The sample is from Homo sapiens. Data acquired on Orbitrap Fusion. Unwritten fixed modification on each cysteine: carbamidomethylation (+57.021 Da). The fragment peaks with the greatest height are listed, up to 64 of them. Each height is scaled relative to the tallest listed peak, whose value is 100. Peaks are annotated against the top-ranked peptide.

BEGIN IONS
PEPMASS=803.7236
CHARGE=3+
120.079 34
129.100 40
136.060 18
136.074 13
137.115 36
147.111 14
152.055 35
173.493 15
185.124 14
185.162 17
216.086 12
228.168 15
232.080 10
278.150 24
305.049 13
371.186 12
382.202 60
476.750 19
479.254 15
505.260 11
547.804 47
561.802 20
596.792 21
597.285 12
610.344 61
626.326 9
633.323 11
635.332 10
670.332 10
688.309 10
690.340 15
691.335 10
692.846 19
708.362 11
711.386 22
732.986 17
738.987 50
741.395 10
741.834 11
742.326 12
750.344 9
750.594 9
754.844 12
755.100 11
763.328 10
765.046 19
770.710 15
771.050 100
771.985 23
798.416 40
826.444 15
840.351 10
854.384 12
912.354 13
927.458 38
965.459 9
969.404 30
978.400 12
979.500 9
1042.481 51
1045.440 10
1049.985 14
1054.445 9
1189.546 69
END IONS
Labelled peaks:
y1 +R[+10.0083]	185.124
y5	610.344
y6 +T	711.386
y7 +S	798.416
y8 +E	927.458
y9 +D	1042.481
y10 +F	1189.546
b3 +R[+10.0083]TN	382.202
b4 +P	479.254
b6 +PG	633.323
b7 +G	690.340
b8 +K[+8.0142]	826.444
b14++	741.834
y19-H3PO4++	965.459
b10-H3PO4++	476.750
b11-H3PO4++	505.260
b12-H3PO4++	561.802
b13-H3PO4++	635.332
b14-H3PO4++	692.846
p-H3PO4+++	771.050
F immonium	120.079
b7 M+1	691.335
b14++ M+1	742.326
First choice: R[+10.0083]TNPPGGK[+8.0142]GS[+79.9663]GIFDESTPVQTR[+10.0083]
Est. probability: 99%
Alternative assignments: nothing close
Modified residues: a heavy SILAC label on R1, a heavy SILAC label on K8, phosphorylation on S10 and a heavy SILAC label on R22 | Formula: C79[13C]18H158N21[15N]10O37P | Calculated mass: 2408.1480 Da | Precursor mass error: +0.4 ppm | Bond coverage: 12 of 21 | Protein's organism: Homo sapiens | Measured neutral mass: 2408.149 Da